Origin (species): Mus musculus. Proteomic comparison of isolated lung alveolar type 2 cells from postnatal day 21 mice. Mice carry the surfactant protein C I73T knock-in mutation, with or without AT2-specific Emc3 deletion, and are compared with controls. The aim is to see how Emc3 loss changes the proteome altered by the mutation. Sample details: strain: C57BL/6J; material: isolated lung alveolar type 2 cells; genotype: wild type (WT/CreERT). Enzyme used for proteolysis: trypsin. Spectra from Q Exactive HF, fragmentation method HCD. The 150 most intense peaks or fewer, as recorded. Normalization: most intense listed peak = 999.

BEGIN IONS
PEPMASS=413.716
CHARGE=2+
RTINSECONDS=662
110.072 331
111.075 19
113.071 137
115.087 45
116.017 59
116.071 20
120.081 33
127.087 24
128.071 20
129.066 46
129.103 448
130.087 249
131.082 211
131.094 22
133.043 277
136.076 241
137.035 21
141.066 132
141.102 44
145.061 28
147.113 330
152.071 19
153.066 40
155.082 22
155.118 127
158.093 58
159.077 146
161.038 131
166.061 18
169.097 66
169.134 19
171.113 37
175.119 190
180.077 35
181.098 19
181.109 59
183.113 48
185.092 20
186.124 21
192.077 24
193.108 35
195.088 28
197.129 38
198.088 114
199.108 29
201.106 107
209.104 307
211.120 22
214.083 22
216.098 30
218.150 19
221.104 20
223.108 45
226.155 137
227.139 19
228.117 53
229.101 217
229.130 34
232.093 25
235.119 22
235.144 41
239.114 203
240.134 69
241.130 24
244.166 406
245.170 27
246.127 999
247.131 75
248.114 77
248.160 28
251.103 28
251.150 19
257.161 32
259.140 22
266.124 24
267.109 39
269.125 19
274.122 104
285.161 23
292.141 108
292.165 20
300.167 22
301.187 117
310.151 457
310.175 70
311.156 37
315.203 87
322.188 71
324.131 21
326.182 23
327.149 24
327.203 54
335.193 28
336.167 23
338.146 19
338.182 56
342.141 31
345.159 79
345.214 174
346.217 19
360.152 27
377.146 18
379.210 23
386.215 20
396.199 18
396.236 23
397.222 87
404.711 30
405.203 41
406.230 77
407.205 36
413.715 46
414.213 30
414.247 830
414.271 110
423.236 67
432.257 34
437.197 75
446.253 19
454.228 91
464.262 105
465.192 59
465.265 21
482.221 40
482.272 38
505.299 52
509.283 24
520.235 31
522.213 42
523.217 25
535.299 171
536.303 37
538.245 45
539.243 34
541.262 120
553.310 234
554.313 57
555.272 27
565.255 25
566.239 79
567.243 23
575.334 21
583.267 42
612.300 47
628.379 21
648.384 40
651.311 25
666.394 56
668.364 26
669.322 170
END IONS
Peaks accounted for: 147.113 y1 +K | 244.166 y2 +P | 345.214 y3 +T | 482.272 y4 +H | 553.310 y5 +A | 666.394 y6 +L | 274.122 b2 +C[+57.0215]L | 345.159 b3 +A | 482.221 b4 +H | 583.267 b5 +T | 129.103 y1-H2O | 130.087 y1-NH3 | 226.155 y2-H2O | 227.139 y2-NH3 | 327.203 y3-H2O | 464.262 y4-H2O | 535.299 y5-H2O | 648.384 y6-H2O | 327.149 b3-H2O | 565.255 b5-H2O | 133.043 a1 | 246.127 a2 | 555.272 a5 | 404.711 prec-H2O++ | 405.203 prec-NH3++ | 413.715 prec++ | 292.141 AHT-H2O internal | 310.151 AHT internal | 322.188 LAH internal | 336.167 HTP internal | 407.205 AHTP internal | 423.236 LAHT internal | 110.072 Imm-H | 111.075 Imm-H isotope | 245.170 y2 isotope | 247.131 a2 isotope | 311.156 AHT internal isotope | 346.217 y3 isotope | 414.213 prec++ isotope | 465.265 y4-H2O isotope | 536.303 y5-H2O isotope | 554.313 y5 isotope
First choice: C[+57.0215]LAHTPK
Chance of being right: 99%
Chemical formula: C35H59N11O10S
Calculated mass: 825.4167 Da
Matched intensity: 45%
Order not fixed by the main ion series: none